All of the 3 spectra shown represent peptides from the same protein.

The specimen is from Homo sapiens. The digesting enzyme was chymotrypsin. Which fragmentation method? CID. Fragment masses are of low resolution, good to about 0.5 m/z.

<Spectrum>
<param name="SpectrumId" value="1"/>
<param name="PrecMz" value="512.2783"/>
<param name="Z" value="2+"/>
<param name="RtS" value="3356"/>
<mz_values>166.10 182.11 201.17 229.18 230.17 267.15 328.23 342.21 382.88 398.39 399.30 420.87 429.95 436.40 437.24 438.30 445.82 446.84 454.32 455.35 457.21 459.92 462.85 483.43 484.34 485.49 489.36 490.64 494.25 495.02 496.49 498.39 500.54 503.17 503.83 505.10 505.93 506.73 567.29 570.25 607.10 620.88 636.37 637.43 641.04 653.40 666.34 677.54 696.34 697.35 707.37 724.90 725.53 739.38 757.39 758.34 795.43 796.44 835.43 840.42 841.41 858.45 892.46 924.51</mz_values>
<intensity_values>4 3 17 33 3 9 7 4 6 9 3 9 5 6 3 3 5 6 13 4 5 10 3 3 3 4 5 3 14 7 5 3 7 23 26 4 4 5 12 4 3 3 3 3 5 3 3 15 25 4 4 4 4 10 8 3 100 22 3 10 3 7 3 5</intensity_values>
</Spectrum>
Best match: VEVEIHAGGL
Probability correct: 99%
Alternatives: nothing close
Peak annotations: 454.32 (y5) | 567.29 (y6) | 696.34 (y7) | 795.43 (y8) | 398.39 (y8^2) | 924.51 (y9) | 229.18 (b2) | 328.23 (b3) | 457.21 (b4) | 570.25 (b5) | 707.37 (b6) | 835.43 (b8) | 892.46 (b9) | 201.17 (a2) | 503.17 (parent-H2O^2) | 455.35 (y5 M+1) | 697.35 (y7 M+1) | 796.44 (y8 M+1)

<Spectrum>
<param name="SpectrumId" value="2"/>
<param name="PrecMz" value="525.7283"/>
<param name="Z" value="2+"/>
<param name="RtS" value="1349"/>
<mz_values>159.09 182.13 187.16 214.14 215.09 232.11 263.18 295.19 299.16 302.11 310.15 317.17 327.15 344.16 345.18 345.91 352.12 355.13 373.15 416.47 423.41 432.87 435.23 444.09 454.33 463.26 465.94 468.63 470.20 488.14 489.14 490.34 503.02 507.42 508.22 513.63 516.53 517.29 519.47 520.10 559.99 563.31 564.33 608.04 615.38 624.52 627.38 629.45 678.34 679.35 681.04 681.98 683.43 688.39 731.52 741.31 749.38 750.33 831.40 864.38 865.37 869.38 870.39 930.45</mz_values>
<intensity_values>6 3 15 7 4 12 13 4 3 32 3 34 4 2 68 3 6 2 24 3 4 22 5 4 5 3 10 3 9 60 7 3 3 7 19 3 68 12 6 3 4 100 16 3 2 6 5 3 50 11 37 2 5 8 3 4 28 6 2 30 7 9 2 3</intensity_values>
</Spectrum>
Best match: DADADPRQY
Probability correct: 99%
Alternatives: nothing close
Peak annotations: 182.13 (y1) | 310.15 (y2) | 563.31 (y4) | 678.34 (y5) | 749.38 (y6) | 864.38 (y7) | 432.87 (y7^2) | 187.16 (b2) | 302.11 (b3) | 373.15 (b4) | 488.14 (b5) | 741.31 (b7) | 869.38 (b8) | 355.13 (b4-H2O) | 470.20 (b5-H2O) | 159.09 (a2) | 516.53 (parent-H2O^2) | 489.14 (b5 M+1) | 564.33 (y4 M+1) | 679.35 (y5 M+1) | 750.33 (y6 M+1) | 865.37 (y7 M+1) | 870.39 (b8 M+1)

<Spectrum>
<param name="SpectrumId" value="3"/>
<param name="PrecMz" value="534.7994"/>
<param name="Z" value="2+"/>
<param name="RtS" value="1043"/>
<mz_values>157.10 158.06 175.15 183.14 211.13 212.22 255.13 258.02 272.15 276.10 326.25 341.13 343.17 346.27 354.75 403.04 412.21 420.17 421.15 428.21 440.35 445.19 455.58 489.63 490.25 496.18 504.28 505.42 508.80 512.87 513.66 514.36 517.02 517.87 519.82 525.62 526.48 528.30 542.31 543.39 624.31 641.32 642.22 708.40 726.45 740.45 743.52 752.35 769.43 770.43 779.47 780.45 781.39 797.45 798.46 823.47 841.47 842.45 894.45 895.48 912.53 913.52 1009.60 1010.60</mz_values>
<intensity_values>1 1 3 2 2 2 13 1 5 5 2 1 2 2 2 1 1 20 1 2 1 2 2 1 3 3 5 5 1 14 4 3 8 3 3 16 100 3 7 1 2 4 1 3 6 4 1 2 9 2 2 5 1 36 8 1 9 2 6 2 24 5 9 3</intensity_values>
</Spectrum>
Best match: RATVNPSAPR
Probability correct: 99%
Alternatives: nothing close
Peak annotations: 175.15 (y1) | 272.15 (y2) | 641.32 (y6) | 740.45 (y7) | 841.47 (y8) | 912.53 (y9) | 428.21 (b4) | 542.31 (b5) | 726.45 (b7) | 797.45 (b8) | 624.31 (y6-NH3) | 708.40 (b7-H2O) | 779.47 (b8-H2O) | 780.45 (b8-NH3) | 514.36 (a5) | 769.43 (a8) | 255.13 (y2-NH3 or y5-H2O^2) | 525.62 (parent-H2O^2) | 543.39 (b5 M+1) | 642.22 (y6 M+1) | 781.39 (b8-NH3 M+1) | 798.46 (b8 M+1) | 842.45 (y8 M+1) | 913.52 (y9 M+1)

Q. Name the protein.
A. Monocyte differentiation antigen CD14 (CD14, P08571).

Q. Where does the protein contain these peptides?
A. VEVEIHAGGL (55-64), DADADPRQY (74-82), RATVNPSAPR (262-271).

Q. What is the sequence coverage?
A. The peptides cover 29 of the 375 residues, i.e. 8%.